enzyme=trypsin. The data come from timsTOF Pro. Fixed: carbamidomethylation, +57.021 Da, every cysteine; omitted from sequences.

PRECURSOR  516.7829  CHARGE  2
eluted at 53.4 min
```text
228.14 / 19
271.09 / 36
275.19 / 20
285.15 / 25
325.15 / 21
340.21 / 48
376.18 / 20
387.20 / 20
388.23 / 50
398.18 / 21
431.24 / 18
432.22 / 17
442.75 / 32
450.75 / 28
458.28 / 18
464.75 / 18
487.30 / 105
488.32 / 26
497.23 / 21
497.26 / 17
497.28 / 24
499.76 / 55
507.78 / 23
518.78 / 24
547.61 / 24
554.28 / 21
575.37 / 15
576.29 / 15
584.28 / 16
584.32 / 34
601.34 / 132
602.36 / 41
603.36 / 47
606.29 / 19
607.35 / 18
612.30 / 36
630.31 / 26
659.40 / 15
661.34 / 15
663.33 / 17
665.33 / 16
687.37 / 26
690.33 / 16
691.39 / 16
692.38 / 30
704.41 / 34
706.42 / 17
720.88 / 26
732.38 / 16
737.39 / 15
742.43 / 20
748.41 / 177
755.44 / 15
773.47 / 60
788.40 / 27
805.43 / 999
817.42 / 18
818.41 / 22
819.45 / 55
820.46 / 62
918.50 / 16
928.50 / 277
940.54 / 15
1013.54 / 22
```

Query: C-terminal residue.
R, arginine.

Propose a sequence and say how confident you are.
NLGFNVNVR, probability 99%

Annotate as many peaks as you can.
805.43 → y7
748.41 → y6
601.34 → y5
487.30 → y4
388.23 → y3
584.32 → y5-17
788.40 → y7-17
285.15 → b3
507.78 → precursor-18(2+)
228.14 → b2
432.22 → b4
918.50 → y8